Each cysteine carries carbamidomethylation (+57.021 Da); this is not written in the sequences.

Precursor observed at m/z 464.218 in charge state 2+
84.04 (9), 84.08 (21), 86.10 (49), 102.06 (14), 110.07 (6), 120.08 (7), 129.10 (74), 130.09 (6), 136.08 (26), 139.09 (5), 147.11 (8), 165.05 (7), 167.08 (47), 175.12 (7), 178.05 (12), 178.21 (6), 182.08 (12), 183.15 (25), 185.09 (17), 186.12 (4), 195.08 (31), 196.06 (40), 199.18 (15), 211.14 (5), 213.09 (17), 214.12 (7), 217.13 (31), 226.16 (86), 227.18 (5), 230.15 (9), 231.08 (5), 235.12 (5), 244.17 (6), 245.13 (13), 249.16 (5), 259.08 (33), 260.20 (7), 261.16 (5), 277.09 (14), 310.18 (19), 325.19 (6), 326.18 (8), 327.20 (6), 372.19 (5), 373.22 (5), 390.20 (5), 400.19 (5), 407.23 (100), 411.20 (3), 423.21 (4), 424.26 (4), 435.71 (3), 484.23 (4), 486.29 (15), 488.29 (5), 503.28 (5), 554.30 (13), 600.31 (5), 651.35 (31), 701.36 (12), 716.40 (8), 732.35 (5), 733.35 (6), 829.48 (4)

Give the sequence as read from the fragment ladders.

From precursor m/z 464.218 and charge 2+, the neutral mass comes to 926.421 Da.

y ladder, read from the C-terminal end, beginning with water plus a proton (19.018):
y1 182.08: +163.06 = Y
y2 310.18: +128.10 = K
y3 407.23: +97.05 = P
y4 554.30: +147.07 = F
y5 651.35: +97.05 = P
From the end of the y ladder to the whole peptide (MH+): 276.08 = a gap that may be E + M(+15.99) (this step gives no order)

That gives <gap 276.08>PFPKY; these steps do not settle the rest.

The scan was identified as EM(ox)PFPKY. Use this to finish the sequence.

- EM(ox): calculated 276.078, observed 276.08
Whole peptide: calculated 926.421 Da, measured 926.421.

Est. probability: 0.99
Peak identities: y1 at 182.08 | y2 at 310.18 | y3 at 407.23 | y4 at 554.30 | y5 at 651.35 | y5(2+) at 326.18 | b2 at 277.09 | y3-NH3 at 390.20 | b2-CH4SO at 213.09 | b2-H2O at 259.08 | a1 at 102.06 | internal FPK at 373.22 | immonium E-H2O at 84.04 | immonium K-NH3 at 84.08 | immonium F at 120.08 | immonium Y at 136.08